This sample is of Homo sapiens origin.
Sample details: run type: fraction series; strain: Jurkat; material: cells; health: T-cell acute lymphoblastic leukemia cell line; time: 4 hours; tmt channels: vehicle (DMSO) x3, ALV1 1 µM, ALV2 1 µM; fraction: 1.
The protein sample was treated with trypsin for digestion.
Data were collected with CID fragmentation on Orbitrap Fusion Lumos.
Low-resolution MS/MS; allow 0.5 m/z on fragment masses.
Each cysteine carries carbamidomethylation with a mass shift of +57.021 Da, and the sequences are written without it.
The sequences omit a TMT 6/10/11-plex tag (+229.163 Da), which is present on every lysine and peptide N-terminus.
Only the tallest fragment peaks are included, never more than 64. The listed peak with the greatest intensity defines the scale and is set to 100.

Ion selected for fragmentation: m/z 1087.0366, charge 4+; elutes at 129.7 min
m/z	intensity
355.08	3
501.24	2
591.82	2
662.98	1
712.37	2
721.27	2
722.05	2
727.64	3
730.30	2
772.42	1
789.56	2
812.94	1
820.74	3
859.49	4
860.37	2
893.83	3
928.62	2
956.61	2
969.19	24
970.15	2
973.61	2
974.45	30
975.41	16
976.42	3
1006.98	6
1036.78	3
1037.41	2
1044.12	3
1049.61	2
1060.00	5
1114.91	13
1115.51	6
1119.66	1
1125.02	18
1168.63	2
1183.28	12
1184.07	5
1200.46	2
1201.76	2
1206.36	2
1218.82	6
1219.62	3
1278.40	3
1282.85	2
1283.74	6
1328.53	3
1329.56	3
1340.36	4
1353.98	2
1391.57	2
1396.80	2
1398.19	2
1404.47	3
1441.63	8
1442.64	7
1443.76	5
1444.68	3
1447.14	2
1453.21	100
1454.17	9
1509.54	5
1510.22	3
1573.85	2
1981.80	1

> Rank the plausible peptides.
EAATQEDPEQLPELEAHGVSESEGEERPVAEEEILLR (confidence 99%)

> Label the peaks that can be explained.
mz,ion
1453.21,y26++
974.45,b7+
969.19,y26+++
1125.02,y30+++
975.41,b7+ isotope
1114.91,y20++
1183.28,y21++
1441.63,b11+
1442.64,b11+ isotope
1218.82,y22++
1509.54,y27++
859.49,b6+
1404.47,y25++
1036.78,y18++
727.64,y12++
1328.53,b10+
820.74,y14++
1447.14,b25++
1200.46,b9+
928.62,y16++
730.30,b5+
860.37,b6+ isotope

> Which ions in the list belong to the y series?
y12, y14, y16, y18, y20, y21, y22, y25, y26, y27 and y30.